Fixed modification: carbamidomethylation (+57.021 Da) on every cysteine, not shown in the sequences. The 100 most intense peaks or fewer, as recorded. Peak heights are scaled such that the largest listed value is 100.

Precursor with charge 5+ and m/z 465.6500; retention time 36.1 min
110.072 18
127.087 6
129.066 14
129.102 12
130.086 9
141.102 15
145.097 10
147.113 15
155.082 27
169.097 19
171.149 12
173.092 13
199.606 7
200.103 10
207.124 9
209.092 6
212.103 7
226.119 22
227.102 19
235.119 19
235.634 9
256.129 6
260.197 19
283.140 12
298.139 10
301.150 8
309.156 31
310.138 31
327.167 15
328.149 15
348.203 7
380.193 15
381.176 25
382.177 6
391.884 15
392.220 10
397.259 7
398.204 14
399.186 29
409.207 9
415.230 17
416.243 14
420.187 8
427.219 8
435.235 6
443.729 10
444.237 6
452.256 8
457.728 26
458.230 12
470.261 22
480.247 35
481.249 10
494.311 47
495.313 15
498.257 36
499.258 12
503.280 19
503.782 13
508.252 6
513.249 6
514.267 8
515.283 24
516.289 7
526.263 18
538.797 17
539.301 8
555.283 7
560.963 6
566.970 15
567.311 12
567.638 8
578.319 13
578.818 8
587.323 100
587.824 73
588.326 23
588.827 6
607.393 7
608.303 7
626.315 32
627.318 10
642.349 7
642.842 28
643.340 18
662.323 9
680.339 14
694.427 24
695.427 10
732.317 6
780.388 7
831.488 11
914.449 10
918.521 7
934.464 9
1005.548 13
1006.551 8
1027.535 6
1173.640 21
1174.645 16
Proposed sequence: APETVQPGATAQPASSHSLPHIK, 90%
PTMs: none; Calculated monoisotopic mass: 2323.1921 Da; Precursor mass error: +9.3 ppm; Share of listed intensity explained: 80%; Cleavages seen: 17 of 22; Protein's organism: Homo sapiens
Annotation: 587.323 (y(11)(2+)) | 587.824 (y(11)(2+) 13C) | 494.311 (y(4)) | 498.257 (b(5)) | 480.247 (b(5)-18) | 626.315 (b(6)) | 310.138 (PET-18 internal) | 399.186 (b(4)) | 642.842 (y(12)-17(2+)) | 155.082 (PG internal) | 381.176 (b(4)-18) | 694.427 (y(6)) | 588.326 (y(11)(2+) 13C2) | 226.119 (QP internal) | 470.261 (a(5)) | 1173.640 (y(11)) | 169.097 (b(2)) | 235.119 (PH internal) | 227.102 (PE internal) | 503.280 (y(9)(2+)) | 260.197 (y(2)) | 526.263 (PGATAQ internal) | 643.340 (y(12)-17(2+) 13C) | 110.072 (Imm-H) | 538.797 (y(10)(2+)) | 1174.645 (y(11) 13C) | 391.884 (y(11)(3+)) | 141.102 (a(2)) | 495.313 (y(4) 13C) | 327.167 (PGAT internal) | 147.113 (y(1)) | 566.970 (y(17)(3+)) | 328.149 (PET internal) | 129.066 (GA internal) | 416.243 (y(7)(2+)) | 398.204 (TAQP internal) | 1005.548 (y(9)) | 578.319 (y(11)-18(2+)) | 173.092 (AT internal) | 503.782 (y(9)(2+) 13C) | 283.140 (QPG internal) | 499.258 (b(5) 13C) | 129.102 (y(1)-18) | 831.488 (y(7)) | 298.139 (b(3)) | 627.318 (b(6) 13C) | 481.249 (b(5)-18 13C) | 695.427 (y(6) 13C) | 200.103 (AQ internal) | 145.097 (AT-28 internal) | 392.220 (y(11)(3+) 13C) | 207.124 (PH-28 internal) | 934.464 (b(10)-18) | 130.086 (y(1)-17) | 539.301 (y(10)(2+) 13C) | 578.818 (y(11)-18(2+) 13C) | 301.150 (TAQ internal) | 427.219 (PETV internal) | 1006.551 (y(9) 13C) | 918.521 (y(8)) | 642.349 (y(12)-18(2+)) | 780.388 (b(8)) | 607.393 (y(5)) | 397.259 (y(3)) | 608.303 (b(6)-18) | 348.203 (LPH internal) | 127.087 (PG-28 internal) | 435.235 (HSLP internal) | 209.092 (PE-18 internal) | 256.129 (PAS internal) | 588.827 (y(11)(2+) 13C3) | 382.177 (b(4)-18 13C)

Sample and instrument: Sample origin: Homo sapiens. For digestion, trypsin was used. Method used for fragmentation: HCD.